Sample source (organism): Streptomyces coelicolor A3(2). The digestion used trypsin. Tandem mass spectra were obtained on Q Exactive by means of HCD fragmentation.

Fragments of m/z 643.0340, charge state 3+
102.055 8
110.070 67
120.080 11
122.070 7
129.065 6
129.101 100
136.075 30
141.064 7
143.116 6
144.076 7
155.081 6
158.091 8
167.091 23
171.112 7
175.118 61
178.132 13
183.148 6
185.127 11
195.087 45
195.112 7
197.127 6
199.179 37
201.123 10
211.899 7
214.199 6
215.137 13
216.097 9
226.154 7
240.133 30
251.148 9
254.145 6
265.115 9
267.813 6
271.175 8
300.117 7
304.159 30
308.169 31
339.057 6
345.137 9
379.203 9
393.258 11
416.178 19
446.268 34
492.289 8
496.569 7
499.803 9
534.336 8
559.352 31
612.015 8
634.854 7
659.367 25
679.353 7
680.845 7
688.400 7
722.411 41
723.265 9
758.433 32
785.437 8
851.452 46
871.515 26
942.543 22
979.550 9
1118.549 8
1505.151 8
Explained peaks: 175.12 -> y1; 446.27 -> y4; 559.35 -> y5; 722.41 -> y6; 851.45 -> y7; 979.55 -> y8; 534.34 -> b5; 158.09 -> y1-NH3; 271.18 -> y2-NH3; 199.18 -> a2; 308.17 -> int LGH; 379.20 -> int GHLA; 102.06 -> imm. E; 110.07 -> imm. H; 136.08 -> imm. Y
Proposed sequence: LLGHLALTEKEYLGTIR [strong]
Precursor mass error: -7.1 ppm; Explained intensity: 39%; Bond coverage: 7 of 16; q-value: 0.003; Organism: Streptomyces coelicolor; Order not fixed by the main ion series: L1-L5, A6-E9, G14-I16